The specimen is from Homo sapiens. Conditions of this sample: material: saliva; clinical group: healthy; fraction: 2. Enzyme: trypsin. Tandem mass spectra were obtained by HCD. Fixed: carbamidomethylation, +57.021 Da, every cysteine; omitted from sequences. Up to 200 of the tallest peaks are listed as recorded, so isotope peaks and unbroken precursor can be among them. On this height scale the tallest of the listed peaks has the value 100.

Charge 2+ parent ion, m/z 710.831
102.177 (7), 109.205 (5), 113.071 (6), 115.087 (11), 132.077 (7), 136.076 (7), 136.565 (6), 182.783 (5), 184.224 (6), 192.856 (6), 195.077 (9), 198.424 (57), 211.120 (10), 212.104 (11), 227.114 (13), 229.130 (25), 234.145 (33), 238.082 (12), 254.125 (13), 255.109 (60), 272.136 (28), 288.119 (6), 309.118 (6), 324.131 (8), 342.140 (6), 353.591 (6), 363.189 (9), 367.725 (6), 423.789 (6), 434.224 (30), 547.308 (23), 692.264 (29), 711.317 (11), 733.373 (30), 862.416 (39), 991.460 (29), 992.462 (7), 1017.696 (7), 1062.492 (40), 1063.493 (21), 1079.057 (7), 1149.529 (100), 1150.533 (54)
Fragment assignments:
ion	m/z
y2	234.15
y3	363.19
y4	434.22
y5	547.31
y7	733.37
y8	862.42
y9	991.46
y10	1062.49
y11	1149.53
b2	272.14
b2-H2O	254.13
b2-NH3	255.11
b3-NH3	342.14
internal SAE	288.12
y9 13C	992.46
y10 13C	1063.49
y11 13C	1150.53
Leading candidate: NR(cit)SAEEGELAESK
Chance of being right: 99%
Close rivals: n/a
Mods: citrullination on R2
Chemical formula: C56H93N17O26
Explained intensity: 65%
Protein match: 182 kDa tankyrase-1-binding protein (TNKS1BP1, Q9C0C2)
Species: Homo sapiens
Observed mass: 1419.647 Da
Residues whose order the peaks leave open: N1-R2, G7-E8, S12-K13